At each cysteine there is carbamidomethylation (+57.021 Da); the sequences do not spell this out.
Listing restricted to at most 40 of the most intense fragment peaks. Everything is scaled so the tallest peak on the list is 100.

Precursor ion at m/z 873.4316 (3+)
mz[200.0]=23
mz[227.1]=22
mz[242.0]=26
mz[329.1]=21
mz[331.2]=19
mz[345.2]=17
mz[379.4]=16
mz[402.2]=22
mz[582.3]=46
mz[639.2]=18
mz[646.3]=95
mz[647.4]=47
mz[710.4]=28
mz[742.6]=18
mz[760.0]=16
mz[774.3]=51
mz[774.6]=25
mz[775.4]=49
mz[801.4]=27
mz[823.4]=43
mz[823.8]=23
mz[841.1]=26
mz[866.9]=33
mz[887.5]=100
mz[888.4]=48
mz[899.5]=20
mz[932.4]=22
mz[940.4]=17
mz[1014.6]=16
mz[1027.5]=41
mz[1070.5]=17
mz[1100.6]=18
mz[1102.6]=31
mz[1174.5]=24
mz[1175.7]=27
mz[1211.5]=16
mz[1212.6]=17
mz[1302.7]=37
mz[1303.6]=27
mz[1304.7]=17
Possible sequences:
1. AQEMFGHLLFGADTNVIQPM(ox)NIR (confidence 70%)
2. AQEMFGHLLFGADTNVIQP(ox)MNIR (confidence 5%)
The site of the modification is ambiguous.
Neutral mass: 2617.273 Da
Fragment ions (top candidate): 200.0 [b2] | 329.1 [b3] | 402.2 [y3] | 646.3 [y5] | 647.4 [y5 M+1] | 760.0 [b14^2] | 774.3 [y6] | 801.4 [b7] | 866.9 [b16^2] | 887.5 [y7] | 888.4 [y7 M+1] | 1027.5 [b9] | 1100.6 [y9] | 1174.5 [b10] | 1302.7 [b12] | 1303.6 [b12 M+1]

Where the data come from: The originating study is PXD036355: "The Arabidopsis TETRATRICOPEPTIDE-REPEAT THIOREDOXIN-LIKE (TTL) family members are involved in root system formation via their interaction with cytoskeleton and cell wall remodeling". Source organism: Arabidopsis thaliana. The sample: material: seedlings (2-week-old); extract: anti-GFP immunoprecipitate. The digest was prepared with trypsin. Mass spectrometer: Orbitrap Fusion. Fragment tolerance: 0.5 m/z.